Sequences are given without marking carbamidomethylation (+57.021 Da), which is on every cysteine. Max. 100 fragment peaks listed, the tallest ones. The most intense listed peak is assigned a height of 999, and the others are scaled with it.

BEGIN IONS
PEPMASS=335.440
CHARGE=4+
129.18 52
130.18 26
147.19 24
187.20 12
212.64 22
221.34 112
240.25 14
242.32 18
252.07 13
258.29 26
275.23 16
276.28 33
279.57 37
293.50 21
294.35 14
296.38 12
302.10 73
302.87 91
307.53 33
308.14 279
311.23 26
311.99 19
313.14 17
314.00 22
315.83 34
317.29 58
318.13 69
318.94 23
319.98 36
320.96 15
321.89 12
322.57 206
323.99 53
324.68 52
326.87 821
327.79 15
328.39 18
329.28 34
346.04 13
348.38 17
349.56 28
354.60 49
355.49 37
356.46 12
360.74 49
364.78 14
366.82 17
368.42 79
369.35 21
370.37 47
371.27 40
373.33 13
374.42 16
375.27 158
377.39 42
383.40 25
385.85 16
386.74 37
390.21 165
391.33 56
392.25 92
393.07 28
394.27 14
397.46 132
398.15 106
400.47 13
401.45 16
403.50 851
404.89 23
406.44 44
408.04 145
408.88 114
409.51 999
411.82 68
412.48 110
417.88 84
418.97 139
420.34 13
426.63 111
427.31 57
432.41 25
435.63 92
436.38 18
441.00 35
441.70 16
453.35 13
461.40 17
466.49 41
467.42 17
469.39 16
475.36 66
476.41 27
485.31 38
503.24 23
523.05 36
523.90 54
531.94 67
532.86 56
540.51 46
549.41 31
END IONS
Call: LKQVEHTLNEK (prob. 0.99)
Mods: none
Monoisotopic mass: 1337.7303 Da
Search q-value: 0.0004
Observed mass: 1337.731 Da
Residues whose order the peaks leave open: K2-V4, E5-H6, N9-E10
Identified fragments: 147.19 -> y1+ | 302.87 -> y5++ | 390.21 -> y3+ | 391.33 -> y3+ M+1 | 409.51 -> y10+++ | 418.97 -> b7++ | 435.63 -> y7++ | 503.24 -> y4+

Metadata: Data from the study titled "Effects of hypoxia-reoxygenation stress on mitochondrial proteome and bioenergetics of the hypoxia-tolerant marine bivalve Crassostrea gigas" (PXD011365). The sample originates from Magallana gigas. Recorded for this sample: material: gill mitochondria; extract: phosphoprotein-enriched mitochondrial proteins. Digestion was done with trypsin. Low-resolution MS/MS; allow 0.5 m/z on fragment masses.